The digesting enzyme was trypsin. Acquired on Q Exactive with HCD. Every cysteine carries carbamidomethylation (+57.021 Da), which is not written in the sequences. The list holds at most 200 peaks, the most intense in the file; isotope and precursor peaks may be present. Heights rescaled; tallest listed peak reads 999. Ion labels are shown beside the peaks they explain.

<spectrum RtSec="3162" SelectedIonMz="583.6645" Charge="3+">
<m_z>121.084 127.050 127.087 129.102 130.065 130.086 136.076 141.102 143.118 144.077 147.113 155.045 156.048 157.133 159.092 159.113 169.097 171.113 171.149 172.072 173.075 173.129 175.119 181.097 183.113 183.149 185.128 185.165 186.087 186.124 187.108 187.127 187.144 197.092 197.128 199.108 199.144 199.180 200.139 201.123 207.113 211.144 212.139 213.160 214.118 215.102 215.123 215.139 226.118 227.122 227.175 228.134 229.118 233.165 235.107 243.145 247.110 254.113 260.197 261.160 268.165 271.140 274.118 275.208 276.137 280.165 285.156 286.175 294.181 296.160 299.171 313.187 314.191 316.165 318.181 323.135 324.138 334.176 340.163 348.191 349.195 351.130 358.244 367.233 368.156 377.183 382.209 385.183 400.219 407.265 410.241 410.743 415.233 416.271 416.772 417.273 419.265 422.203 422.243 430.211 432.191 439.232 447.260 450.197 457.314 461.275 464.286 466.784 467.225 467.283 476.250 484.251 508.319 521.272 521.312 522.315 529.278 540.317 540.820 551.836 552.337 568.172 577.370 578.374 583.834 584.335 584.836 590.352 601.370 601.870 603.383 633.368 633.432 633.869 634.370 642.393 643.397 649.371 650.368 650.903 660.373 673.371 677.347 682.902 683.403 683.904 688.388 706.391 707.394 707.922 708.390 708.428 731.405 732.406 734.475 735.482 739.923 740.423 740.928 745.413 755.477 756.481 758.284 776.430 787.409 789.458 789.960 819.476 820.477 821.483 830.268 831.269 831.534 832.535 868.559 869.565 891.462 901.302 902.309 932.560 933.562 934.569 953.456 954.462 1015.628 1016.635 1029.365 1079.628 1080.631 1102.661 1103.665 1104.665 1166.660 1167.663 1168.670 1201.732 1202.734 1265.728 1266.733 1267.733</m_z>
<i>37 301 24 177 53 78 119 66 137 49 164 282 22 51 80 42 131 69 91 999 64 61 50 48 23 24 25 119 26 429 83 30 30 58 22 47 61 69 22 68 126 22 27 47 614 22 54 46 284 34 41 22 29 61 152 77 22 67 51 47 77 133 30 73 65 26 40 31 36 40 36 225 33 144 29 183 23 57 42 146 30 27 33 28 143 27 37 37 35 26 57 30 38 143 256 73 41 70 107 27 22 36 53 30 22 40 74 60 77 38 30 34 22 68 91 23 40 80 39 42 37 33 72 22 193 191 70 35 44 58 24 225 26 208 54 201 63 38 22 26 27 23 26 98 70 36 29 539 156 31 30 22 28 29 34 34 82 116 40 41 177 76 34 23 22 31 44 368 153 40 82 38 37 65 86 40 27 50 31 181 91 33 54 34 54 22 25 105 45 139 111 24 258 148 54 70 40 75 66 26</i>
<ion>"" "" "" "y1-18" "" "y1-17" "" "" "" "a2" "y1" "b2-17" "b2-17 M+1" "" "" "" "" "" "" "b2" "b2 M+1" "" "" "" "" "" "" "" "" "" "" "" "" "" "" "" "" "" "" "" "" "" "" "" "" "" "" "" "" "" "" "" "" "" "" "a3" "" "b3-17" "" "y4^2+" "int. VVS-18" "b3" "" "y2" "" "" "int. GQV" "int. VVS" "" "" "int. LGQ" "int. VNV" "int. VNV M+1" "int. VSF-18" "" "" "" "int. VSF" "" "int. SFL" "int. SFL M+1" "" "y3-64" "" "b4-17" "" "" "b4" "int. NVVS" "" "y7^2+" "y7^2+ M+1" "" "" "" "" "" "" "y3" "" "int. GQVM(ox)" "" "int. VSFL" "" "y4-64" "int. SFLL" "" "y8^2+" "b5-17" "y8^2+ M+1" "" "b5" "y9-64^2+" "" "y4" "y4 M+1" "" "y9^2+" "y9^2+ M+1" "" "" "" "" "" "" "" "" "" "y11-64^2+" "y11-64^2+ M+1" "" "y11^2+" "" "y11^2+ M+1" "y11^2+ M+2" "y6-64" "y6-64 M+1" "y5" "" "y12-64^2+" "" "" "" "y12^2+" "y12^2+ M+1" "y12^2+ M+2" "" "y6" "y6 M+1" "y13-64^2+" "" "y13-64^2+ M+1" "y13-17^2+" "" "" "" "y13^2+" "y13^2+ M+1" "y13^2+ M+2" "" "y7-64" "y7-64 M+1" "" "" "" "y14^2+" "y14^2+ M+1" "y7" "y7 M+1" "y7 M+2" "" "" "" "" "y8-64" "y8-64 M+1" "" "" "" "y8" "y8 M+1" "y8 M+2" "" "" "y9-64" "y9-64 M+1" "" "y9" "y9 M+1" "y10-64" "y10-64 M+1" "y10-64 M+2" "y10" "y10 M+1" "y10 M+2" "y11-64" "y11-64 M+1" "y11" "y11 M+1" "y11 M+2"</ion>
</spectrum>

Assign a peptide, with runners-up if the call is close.
* GNVNVVSFLLGQVM(ox)KK (confidence 0.99)

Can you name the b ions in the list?
b2, b3, b4 and b5.

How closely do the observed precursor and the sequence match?
Theoretical m/z 583.6624; mass error +3.5 ppm.

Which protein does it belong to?
Aspartyl/glutamyl-tRNA(Asn/Gln) amidotransferase subunit B (gatB, B5Y6U9, Coprothermobacter proteolyticus), residues 436 to 451.

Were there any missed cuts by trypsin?
The enzyme failed to cut after K15, giving a count of 1.